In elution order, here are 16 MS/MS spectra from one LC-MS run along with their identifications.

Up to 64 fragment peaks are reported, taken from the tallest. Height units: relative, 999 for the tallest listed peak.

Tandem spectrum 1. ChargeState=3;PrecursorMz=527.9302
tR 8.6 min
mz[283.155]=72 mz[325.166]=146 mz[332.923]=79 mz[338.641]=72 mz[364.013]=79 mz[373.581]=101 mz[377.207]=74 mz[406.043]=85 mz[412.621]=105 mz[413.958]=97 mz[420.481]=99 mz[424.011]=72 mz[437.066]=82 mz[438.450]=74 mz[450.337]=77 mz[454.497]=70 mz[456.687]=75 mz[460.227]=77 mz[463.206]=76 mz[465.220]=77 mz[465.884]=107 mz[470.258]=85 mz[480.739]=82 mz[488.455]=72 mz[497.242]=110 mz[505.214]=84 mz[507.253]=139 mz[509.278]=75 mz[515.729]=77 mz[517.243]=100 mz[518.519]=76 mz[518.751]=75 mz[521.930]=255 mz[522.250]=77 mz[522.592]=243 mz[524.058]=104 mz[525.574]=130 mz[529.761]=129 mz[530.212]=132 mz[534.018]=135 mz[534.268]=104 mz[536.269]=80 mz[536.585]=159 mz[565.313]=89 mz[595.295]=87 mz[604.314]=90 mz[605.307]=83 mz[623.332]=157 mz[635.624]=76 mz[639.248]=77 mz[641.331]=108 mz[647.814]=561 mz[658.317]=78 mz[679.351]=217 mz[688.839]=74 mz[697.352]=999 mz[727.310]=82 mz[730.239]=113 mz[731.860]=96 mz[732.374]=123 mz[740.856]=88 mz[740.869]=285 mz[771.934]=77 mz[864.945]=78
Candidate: TSVSRSGGGGGGGFGRVS
Conf.: highly likely
Not ruled out: none
Peaks accounted for:
283.155 y5^2+
517.243 y13-H2O^2+
521.930 precursor-H2O^3+
522.250 precursor-NH3^3+
565.313 y5
595.295 y14-H2O^2+
604.314 y6-H2O
605.307 y6-NH3
647.814 y15^2+
658.317 b7-NH3
679.351 y7
688.839 y16-NH3^2+
697.352 y16^2+
731.860 y17-H2O^2+
732.374 b8
740.869 y17^2+

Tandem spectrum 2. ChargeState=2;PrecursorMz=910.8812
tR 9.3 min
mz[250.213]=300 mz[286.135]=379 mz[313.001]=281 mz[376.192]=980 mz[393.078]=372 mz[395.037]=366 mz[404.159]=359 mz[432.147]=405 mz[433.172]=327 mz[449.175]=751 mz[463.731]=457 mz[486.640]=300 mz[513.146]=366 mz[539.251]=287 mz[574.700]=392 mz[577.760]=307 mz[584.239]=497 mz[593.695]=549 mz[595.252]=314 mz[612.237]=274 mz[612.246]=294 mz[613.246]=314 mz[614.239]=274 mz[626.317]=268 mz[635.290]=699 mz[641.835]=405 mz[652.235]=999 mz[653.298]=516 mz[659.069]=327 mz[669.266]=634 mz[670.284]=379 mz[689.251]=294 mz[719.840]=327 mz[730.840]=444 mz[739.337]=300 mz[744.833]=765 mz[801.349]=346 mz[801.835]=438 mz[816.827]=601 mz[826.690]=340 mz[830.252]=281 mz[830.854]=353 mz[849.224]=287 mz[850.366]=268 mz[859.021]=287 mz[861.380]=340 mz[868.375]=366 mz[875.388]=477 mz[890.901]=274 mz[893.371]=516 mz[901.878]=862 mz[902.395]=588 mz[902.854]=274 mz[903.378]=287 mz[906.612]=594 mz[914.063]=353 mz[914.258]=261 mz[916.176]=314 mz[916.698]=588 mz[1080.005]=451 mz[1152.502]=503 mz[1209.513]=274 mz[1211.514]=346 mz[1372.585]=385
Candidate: YGGGNYGPGGSGGSGGYGGRS
Conf.: highly likely
Not ruled out: none
Peaks accounted for:
376.192 y4
432.147 b5-NH3
449.175 b5
539.251 y5
584.239 a6
612.237 b6
635.290 y7-H2O
652.235 b7-NH3
653.298 y7
669.266 b7
901.878 precursor-H2O^2+
1152.502 y14
1209.513 y15
1372.585 y16

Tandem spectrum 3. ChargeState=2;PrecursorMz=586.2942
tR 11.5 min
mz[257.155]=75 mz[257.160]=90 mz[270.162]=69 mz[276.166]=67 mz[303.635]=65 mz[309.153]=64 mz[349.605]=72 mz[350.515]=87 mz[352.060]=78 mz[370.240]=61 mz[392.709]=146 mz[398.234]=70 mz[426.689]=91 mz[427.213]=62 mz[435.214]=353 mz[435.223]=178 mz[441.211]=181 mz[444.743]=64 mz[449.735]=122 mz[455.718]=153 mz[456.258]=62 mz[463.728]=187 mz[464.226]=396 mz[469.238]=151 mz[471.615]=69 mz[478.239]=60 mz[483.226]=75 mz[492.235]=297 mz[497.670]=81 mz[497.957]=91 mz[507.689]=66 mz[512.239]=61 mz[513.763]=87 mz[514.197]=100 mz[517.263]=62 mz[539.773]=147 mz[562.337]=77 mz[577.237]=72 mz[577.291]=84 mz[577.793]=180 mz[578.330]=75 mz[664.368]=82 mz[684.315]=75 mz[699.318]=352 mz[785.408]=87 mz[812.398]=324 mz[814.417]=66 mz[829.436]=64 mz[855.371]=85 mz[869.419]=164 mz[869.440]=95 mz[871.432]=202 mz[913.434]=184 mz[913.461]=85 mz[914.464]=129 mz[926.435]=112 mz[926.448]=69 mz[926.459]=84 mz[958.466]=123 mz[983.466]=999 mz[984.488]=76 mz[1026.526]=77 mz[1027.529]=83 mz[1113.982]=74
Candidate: KGGGGGGGGGGLGGGLG
Conf.: highly likely
Not ruled out: none
Peaks accounted for:
435.214 b13^2+
463.728 b14^2+
483.226 b15-H2O^2+
492.235 b15^2+
539.773 b16-H2O^2+
577.291 precursor-H2O^2+
699.318 b11
812.398 b12
869.419 b13
926.448 b14
983.466 b15

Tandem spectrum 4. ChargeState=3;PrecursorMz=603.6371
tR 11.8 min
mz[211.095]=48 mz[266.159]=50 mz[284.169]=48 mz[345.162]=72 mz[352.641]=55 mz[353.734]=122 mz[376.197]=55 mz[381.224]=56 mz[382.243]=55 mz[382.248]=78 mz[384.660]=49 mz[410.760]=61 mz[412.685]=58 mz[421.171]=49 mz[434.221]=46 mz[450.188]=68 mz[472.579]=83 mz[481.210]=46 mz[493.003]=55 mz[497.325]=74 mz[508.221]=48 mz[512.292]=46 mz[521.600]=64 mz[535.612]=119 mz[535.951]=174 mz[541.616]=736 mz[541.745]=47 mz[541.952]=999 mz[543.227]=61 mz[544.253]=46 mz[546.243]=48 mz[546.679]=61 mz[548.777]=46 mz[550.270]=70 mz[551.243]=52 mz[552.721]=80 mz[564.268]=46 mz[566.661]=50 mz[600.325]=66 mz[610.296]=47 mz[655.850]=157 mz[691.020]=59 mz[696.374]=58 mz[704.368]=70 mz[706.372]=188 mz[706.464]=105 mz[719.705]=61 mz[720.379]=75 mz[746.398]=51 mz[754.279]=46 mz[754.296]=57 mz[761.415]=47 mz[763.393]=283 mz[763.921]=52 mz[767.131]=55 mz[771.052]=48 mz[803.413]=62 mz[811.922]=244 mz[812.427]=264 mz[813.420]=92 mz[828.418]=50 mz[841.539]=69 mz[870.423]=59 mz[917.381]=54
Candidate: ADPNTCKGDSGGPLIVHK
Conf.: highly likely
Not ruled out: none
Peaks accounted for:
266.159 y2-H2O
284.169 y2
353.734 y6^2+
382.243 y7^2+
410.760 y8^2+
481.210 b5-H2O
541.616 y16^3+
541.952 y16^3+ iso1
543.227 b12-H2O^2+
544.253 internal PNTCK
655.850 y13^2+
706.372 y14^2+
706.464 y6
763.393 y15^2+
803.413 y16-NH3^2+
811.922 y16^2+
812.427 y16^2+ iso1

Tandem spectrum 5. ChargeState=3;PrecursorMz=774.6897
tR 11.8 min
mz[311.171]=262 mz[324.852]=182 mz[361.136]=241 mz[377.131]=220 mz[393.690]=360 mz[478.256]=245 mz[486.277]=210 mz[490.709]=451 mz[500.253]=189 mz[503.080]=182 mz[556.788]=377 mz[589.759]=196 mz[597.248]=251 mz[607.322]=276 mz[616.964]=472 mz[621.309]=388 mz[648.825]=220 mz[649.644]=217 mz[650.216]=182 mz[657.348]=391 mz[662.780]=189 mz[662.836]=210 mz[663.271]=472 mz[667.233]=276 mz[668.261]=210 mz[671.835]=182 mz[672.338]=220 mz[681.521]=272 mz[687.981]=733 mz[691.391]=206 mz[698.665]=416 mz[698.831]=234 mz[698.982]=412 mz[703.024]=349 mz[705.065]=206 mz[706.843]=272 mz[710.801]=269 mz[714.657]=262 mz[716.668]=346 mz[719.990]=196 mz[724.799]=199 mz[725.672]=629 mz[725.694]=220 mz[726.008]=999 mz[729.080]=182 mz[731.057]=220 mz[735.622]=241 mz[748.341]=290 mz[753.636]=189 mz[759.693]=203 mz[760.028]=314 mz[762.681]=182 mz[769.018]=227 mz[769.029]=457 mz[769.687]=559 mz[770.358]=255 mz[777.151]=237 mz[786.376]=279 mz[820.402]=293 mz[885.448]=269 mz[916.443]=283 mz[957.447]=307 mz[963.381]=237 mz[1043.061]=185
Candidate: VETRDGQVINETSQHHDDLE
Conf.: highly likely
Not ruled out: none
Peaks accounted for:
393.690 b7^2+
486.277 b4
490.709 y8^2+
556.788 b10^2+
597.248 y10-NH3^2+
621.309 b11^2+
662.780 y11^2+
662.836 b12-H2O^2+
671.835 b12^2+
672.338 b12^2+ iso1
706.843 b13-NH3^2+
710.801 y12-NH3^2+
769.018 precursor-NH3^3+
786.376 b7
885.448 b8
916.443 b16^2+
963.381 y8-NH3

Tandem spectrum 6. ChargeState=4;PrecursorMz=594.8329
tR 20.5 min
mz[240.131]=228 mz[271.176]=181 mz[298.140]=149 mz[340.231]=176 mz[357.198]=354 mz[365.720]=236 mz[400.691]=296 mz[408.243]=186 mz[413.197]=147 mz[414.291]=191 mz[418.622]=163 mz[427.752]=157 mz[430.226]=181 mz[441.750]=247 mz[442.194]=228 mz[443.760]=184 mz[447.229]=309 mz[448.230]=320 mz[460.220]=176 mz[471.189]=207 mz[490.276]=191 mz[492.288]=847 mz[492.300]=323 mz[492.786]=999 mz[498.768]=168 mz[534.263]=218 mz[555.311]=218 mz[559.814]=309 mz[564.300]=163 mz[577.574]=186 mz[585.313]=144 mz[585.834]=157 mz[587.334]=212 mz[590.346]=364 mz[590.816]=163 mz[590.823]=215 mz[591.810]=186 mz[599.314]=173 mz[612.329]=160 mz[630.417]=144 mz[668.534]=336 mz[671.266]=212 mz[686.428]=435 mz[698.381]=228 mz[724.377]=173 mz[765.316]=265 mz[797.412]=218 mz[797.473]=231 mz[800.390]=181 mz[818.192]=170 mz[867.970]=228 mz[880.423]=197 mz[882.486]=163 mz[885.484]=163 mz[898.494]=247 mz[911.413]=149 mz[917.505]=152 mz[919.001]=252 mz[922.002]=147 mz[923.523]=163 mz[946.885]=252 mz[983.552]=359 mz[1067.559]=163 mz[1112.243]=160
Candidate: ASKPMKPAASDLPVPAEGVRNIK
Conf.: highly likely
Not ruled out: none
Peaks accounted for:
298.140 internal PAE
357.198 internal KPM
408.243 y7^2+
441.750 b9^2+
442.194 internal PAASD
443.760 y8^2+
492.288 y9^2+
492.786 y9^2+ iso1
534.263 b11-NH3^2+
555.311 y21^4+
564.300 b17^3+
590.346 y11^2+
590.816 b12-NH3^2+
599.314 b12^2+
686.428 y6
797.473 y7-H2O
882.486 b9
983.552 y9

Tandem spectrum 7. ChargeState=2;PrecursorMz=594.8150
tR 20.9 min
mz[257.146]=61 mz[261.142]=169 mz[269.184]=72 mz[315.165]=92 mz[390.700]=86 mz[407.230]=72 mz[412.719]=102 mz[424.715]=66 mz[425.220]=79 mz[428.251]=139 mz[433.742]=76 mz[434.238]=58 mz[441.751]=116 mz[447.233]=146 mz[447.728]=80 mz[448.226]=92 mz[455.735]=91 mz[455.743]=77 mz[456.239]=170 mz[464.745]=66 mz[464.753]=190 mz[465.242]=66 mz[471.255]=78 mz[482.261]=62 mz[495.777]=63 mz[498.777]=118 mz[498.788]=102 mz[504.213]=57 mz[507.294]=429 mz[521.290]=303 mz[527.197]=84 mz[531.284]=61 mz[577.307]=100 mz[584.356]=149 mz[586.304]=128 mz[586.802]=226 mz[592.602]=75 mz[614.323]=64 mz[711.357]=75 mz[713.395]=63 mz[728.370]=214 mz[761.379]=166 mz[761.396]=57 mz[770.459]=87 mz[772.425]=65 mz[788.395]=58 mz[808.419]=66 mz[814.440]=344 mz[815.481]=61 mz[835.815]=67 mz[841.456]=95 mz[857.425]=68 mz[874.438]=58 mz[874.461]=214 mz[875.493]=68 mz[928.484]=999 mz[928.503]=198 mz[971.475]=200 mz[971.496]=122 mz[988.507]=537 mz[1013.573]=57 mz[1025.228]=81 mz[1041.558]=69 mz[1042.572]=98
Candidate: SLNLRETNLE
Conf.: almost certain
Not ruled out: none
Peaks accounted for:
261.142 y2
315.165 b3
428.251 b4
455.743 b8-H2O^2+
456.239 b8-NH3^2+
464.745 b8^2+
465.242 b8^2+ iso1
521.290 b9^2+
584.356 b5
586.304 precursor-NH3^2+
713.395 b6
761.379 y6
814.440 b7
857.425 y7-NH3
874.461 y7
928.484 b8
971.475 y8-NH3
988.507 y8
1013.573 a9
1041.558 b9

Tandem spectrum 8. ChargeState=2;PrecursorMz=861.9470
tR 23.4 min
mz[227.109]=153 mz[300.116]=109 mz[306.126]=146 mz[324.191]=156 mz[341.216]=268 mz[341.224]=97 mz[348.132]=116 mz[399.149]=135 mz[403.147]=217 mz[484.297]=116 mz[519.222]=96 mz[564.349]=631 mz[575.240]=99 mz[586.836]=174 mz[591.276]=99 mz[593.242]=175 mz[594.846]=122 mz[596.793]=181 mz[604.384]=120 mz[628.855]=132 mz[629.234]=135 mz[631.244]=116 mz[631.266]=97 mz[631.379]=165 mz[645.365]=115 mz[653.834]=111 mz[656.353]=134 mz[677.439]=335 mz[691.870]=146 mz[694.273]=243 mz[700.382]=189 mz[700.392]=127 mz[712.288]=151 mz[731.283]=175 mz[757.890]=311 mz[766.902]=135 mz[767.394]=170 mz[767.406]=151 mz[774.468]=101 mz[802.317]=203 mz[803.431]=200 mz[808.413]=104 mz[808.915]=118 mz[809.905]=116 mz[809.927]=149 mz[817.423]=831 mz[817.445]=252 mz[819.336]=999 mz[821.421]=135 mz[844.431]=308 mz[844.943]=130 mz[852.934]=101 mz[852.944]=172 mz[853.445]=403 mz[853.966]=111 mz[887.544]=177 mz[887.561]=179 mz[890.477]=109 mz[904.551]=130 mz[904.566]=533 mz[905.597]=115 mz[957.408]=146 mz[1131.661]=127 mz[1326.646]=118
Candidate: QVLGPKPALPEGTEDTA
Conf.: highly likely
Not ruled out: none
Peaks accounted for:
306.126 y3
324.191 b3-NH3
341.216 b3
403.147 internal GTED
575.240 y6-H2O
593.242 y6
604.384 internal PKPALP
700.382 b14-H2O^2+
757.890 b15-H2O^2+
766.902 b15^2+
767.406 b15^2+ iso1
808.413 b16-H2O^2+
808.915 b16-NH3^2+
817.423 b16^2+
819.336 y8
852.944 precursor-H2O^2+
853.445 precursor-NH3^2+
887.544 b9-NH3
904.566 b9

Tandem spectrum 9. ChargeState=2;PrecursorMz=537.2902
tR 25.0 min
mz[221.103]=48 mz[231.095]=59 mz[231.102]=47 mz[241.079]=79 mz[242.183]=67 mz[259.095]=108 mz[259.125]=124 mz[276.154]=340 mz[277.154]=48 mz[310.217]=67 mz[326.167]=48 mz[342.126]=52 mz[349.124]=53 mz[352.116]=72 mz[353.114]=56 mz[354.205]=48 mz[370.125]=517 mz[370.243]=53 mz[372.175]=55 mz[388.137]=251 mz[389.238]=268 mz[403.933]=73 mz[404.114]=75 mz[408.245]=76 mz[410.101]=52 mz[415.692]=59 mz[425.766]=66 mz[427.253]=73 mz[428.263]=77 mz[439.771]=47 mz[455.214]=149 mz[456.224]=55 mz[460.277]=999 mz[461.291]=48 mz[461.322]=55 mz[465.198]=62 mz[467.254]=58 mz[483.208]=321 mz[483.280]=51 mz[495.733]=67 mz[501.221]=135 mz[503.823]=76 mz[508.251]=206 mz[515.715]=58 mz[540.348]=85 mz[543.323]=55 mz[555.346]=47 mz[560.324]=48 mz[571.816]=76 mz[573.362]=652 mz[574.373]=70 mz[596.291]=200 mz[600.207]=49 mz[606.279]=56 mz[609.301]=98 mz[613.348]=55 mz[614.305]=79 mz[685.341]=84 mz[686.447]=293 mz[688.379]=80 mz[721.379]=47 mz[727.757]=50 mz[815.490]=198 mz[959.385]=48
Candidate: EEELIALKE
Conf.: almost certain
Not ruled out: none
Peaks accounted for:
231.095 a2
259.095 b2
276.154 y2
370.125 b3-H2O
372.175 internal EEL
388.137 b3
389.238 y3
408.245 y7^2+
427.253 internal ELIA
460.277 y4
483.208 b4-H2O
501.221 b4
555.346 y5-H2O
573.362 y5
596.291 b5-H2O
614.305 b5
685.341 b6
686.447 y6
815.490 y7

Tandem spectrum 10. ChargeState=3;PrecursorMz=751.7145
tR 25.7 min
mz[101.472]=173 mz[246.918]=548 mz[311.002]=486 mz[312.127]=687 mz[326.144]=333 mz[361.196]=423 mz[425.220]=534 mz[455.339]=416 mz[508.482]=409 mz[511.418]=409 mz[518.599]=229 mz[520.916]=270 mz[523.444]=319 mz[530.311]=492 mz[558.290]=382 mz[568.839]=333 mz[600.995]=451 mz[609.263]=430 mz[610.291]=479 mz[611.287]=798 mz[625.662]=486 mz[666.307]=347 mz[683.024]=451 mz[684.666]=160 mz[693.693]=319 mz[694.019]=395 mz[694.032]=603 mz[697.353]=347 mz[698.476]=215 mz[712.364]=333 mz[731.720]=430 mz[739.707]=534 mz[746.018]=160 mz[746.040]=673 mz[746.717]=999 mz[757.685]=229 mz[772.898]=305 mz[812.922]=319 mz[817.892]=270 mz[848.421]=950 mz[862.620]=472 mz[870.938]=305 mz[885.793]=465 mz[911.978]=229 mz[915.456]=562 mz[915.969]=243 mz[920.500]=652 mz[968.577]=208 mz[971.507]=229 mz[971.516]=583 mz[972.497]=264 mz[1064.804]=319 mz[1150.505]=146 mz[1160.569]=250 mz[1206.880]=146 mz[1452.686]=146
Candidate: SSHIANVERVPFDAATLHTST
Conf.: highly likely
Not ruled out: none
Peaks accounted for:
312.127 b3
326.144 internal HTS
425.220 b4
558.290 y5
610.291 b6
693.693 y19^3+
694.032 y19^3+ iso1
712.364 y7-H2O
746.040 precursor-NH3^3+
772.898 y14^2+
848.421 b16^2+
870.938 y16-NH3^2+
971.507 y18^2+
1160.569 y11

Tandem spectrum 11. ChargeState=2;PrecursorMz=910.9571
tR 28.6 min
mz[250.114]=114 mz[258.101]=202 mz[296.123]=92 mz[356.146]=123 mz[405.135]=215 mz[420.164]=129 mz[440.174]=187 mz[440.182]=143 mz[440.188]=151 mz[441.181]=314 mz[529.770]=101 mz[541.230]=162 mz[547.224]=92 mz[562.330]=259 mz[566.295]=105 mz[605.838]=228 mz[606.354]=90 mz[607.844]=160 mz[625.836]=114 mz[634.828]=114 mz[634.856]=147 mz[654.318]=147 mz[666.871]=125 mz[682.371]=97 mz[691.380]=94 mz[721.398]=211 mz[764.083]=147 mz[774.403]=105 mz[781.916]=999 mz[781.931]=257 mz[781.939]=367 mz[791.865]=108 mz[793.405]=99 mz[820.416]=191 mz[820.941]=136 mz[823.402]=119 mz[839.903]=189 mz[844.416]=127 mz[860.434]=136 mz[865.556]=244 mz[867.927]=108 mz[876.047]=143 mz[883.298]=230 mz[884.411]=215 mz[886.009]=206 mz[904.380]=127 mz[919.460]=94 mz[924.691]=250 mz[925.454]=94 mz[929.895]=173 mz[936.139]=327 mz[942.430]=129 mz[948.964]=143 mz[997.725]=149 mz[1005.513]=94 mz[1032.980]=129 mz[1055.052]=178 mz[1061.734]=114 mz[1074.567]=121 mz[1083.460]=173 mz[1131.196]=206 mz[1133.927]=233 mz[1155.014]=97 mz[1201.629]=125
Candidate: EEPPSLRPAPPPISGGGY
Conf.: highly likely
Not ruled out: none
Peaks accounted for:
296.123 y3
356.146 b3
440.174 y5
625.836 b12-H2O^2+
634.828 b12^2+
682.371 b13-H2O^2+
691.380 b13^2+
781.916 y16^2+
820.416 b17^2+
844.416 y9
1074.567 b10

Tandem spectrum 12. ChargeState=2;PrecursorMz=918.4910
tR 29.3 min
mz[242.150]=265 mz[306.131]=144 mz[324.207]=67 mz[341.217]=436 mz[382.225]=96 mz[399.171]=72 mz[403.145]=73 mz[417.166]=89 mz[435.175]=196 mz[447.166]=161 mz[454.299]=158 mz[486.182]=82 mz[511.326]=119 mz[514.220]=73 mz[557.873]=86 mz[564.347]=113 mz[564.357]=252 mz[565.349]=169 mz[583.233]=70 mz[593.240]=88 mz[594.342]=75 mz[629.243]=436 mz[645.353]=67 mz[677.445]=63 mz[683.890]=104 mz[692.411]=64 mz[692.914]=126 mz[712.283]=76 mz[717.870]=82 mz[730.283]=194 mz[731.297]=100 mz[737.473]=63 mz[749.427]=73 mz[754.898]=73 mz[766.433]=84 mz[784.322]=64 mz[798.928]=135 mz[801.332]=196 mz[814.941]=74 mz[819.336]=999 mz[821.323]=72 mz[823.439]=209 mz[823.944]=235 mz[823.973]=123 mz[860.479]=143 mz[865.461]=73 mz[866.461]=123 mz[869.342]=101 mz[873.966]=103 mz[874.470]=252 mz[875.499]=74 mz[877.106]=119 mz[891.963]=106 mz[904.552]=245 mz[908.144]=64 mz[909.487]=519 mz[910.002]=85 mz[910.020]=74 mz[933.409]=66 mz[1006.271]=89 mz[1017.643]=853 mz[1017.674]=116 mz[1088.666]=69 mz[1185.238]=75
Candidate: LQVLGPKPALPEGTEDTA
Conf.: almost certain
Not ruled out: none
Peaks accounted for:
242.150 b2
306.131 y3
341.217 b3
403.145 internal GTED
417.166 y4-H2O
435.175 y4
454.299 b4
511.326 b5
593.240 y6
629.243 internal PEGTED
692.411 b14-H2O^2+
801.332 y8-H2O
814.941 b16-NH3^2+
819.336 y8
823.439 b16^2+
823.944 b16^2+ iso1
865.461 b17-NH3^2+
873.966 b17^2+
904.552 b9
909.487 precursor-H2O^2+
1017.643 b10

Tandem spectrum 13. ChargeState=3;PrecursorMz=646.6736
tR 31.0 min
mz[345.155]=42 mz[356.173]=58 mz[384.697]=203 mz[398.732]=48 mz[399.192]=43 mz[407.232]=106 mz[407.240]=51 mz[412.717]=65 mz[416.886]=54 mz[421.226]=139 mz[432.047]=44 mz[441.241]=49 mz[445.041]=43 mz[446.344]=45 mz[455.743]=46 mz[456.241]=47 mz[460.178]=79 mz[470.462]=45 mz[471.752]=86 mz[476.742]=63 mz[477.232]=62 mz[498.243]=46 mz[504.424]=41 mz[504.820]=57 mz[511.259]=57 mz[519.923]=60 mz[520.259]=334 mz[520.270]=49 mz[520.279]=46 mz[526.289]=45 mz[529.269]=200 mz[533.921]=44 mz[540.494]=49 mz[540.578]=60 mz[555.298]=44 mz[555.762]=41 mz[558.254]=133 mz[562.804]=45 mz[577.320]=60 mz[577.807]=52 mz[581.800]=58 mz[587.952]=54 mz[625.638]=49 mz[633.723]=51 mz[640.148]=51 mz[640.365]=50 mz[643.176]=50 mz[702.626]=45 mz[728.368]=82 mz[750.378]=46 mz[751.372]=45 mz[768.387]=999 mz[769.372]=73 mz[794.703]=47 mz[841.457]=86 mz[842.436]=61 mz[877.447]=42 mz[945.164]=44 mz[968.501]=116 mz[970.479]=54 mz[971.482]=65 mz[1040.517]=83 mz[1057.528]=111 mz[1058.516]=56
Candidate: NLRETNLESLPLVDTHS
Conf.: highly likely
Not ruled out: none
Peaks accounted for:
356.173 b6-NH3^2+
384.697 y7^2+
412.717 b7-NH3^2+
421.226 b7^2+
441.241 y8^2+
476.742 b8-H2O^2+
477.232 b8-NH3^2+
520.259 b9-H2O^2+
526.289 internal PLVDT
529.269 b9^2+
558.254 y5
728.368 b6
750.378 y7-H2O
768.387 y7
769.372 y14-NH3^2+
841.457 b7
968.501 y9
970.479 b8
971.482 b8 iso1
1040.517 b9-NH3
1057.528 b9

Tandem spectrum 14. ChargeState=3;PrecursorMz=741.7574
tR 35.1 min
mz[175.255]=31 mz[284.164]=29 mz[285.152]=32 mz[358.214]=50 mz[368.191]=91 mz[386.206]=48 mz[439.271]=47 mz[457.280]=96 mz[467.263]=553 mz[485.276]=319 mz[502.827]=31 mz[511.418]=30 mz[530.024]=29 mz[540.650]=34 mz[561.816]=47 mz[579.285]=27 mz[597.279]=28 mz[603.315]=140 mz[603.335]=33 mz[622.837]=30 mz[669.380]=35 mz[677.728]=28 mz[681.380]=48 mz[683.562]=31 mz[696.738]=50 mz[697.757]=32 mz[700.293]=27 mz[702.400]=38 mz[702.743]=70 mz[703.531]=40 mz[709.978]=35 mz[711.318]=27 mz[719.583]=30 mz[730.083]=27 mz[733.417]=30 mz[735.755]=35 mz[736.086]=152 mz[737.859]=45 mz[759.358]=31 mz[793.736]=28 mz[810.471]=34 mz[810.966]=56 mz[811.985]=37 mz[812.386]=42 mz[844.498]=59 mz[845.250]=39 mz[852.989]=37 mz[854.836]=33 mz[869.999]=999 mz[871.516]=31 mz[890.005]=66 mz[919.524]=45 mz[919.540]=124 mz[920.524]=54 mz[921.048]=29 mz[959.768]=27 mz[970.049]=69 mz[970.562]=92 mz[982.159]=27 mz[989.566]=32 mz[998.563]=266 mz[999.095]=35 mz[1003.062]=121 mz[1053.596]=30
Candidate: GGIGTVPVGRVETGVLKPGMVVT
Conf.: highly likely
Not ruled out: none
Peaks accounted for:
285.152 b4
368.191 b5-H2O
386.206 b5
467.263 b6-H2O
485.276 b6
561.816 b12^2+
603.315 y6
603.335 b13-H2O^2+
681.380 b8
735.755 precursor-H2O^3+
736.086 precursor-NH3^3+
810.966 b17^2+
844.498 y8
869.999 y17^2+
919.540 y18^2+
970.049 y19^2+
989.566 y20-H2O^2+
998.563 y20^2+
1003.062 b21^2+

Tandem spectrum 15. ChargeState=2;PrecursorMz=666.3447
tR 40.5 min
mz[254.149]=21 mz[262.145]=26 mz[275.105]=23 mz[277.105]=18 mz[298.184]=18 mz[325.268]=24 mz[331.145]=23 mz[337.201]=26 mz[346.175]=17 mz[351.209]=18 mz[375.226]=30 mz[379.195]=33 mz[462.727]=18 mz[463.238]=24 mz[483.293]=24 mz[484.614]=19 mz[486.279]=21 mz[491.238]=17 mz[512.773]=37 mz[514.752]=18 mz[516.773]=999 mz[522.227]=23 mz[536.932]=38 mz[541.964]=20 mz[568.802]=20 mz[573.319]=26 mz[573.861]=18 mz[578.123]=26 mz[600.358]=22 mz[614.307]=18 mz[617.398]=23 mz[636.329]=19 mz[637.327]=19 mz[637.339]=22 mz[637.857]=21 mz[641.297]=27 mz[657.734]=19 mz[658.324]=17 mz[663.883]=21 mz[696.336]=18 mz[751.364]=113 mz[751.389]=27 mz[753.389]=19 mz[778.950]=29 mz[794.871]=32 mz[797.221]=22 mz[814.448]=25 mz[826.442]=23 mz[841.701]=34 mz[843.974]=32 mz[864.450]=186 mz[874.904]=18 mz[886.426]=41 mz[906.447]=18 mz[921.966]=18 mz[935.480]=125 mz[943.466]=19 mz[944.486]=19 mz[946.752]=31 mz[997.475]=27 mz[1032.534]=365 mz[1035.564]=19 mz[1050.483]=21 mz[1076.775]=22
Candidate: EGIPALDNFLDK
Conf.: almost certain
Not ruled out: none
Peaks accounted for:
262.145 y2
375.226 y3
379.195 b4-H2O
516.773 y9^2+
573.319 y10^2+
636.329 y5
658.324 internal PALDNF
751.364 y6
864.450 y7
935.480 y8
1032.534 y9

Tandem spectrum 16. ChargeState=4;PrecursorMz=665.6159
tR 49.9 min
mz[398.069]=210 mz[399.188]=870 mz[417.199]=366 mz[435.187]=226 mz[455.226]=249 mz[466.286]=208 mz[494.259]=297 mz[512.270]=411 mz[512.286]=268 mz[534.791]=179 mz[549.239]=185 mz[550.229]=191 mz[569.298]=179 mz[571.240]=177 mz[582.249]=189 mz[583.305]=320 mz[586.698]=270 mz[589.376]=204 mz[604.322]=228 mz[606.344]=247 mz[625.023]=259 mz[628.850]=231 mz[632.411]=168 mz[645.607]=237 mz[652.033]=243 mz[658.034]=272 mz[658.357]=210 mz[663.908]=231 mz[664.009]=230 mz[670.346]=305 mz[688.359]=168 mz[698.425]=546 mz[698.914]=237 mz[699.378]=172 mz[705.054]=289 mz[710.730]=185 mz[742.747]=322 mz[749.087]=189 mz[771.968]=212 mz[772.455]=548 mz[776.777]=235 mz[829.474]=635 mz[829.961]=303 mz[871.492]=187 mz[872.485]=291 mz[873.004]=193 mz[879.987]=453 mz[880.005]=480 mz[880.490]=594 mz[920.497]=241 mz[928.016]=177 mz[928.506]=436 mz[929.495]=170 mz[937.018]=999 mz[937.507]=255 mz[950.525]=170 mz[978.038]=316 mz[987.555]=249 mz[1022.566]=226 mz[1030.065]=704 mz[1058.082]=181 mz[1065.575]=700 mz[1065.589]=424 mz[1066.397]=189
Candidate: DSLTLASVNTDFAFSLYKKLALKN
Conf.: highly likely
Not ruled out: none
Peaks accounted for:
399.188 b4-H2O
417.199 b4
435.187 internal TDFA
512.270 b5-H2O
583.305 b6-H2O
589.376 y10^2+
625.023 y16^3+
658.034 y17^3+
670.346 b7-H2O
688.359 b7
698.425 y12^2+
710.730 y19^3+
771.968 y13^2+
829.474 y14^2+
871.492 y15-NH3^2+
879.987 y15^2+
880.490 y15^2+ iso1
928.016 y16-H2O^2+
928.506 y16-NH3^2+
937.018 y16^2+
978.038 y17-NH3^2+
1030.065 y18^2+
1065.589 y19^2+

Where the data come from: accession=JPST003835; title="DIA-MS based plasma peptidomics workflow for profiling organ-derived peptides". The sample is from Mus musculus. Sample conditions: material: plasma; extract: endogenous peptide extract. The workflow contained no protease digestion step. The instrument used was timsTOF HT.